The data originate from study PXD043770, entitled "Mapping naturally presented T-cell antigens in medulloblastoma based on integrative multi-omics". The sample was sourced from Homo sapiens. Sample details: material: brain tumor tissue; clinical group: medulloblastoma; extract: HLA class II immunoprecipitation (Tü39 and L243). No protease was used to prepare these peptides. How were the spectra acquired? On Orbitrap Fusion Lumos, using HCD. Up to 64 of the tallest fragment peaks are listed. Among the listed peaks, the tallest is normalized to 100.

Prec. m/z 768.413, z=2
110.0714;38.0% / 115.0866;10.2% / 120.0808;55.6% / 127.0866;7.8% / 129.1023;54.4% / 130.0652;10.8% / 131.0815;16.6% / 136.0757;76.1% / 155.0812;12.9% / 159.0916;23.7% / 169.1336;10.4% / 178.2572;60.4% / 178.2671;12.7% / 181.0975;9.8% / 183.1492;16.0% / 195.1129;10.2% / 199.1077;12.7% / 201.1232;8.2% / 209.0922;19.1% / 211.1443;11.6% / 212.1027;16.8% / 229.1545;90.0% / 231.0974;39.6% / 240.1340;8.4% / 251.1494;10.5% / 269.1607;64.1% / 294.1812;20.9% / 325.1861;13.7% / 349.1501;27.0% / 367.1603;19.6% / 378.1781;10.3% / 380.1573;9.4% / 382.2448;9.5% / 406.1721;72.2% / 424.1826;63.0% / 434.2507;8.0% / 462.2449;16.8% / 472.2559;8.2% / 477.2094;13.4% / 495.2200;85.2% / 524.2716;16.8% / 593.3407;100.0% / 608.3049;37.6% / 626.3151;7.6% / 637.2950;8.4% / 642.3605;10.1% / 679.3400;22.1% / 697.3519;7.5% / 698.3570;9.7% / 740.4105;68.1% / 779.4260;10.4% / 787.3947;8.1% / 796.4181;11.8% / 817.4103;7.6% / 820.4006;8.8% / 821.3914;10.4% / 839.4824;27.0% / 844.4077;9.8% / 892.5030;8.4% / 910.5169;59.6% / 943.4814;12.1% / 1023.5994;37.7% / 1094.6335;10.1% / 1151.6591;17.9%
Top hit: EPGTGALAVFPNIHL
Reliability: firm
Share of listed intensity explained: 54%; Backbone bonds with an ion: 9 of 14; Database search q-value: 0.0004; Protein's organism: Homo sapiens; Stretches of unproven order: E1-T4, P11-N12, H14-L15
Interpreted peaks: 593.3407 [y5] | 495.2200 [b6-H2O] | 740.4105 [y6] | 269.1607 [y2] | 424.1826 [b5-H2O] | 910.5169 [y8] | 120.0808 [F immonium] | 110.0714 [H immonium] | 1023.5994 [y9] | 608.3049 [b7-H2O] | 839.4824 [y7] | 679.3400 [b8-H2O] | 367.1603 [b4-H2O] | 209.0922 [b2-H2O] | 1151.6591 [y11] | 462.2449 [int(PNIH)] | 212.1027 [int(PN)] | 325.1861 [int(PNI)] | 155.0812 [int(PG)] | 199.1077 [a2] | 943.4814 [b10] | 796.4181 [b9] | 251.1494 [y2-H2O] | 1094.6335 [y10] | 382.2448 [y3] | 472.2559 [int(FPNI)] | 127.0866 [int(PG-CO)] | 626.3151 [b7] | 697.3519 [b8]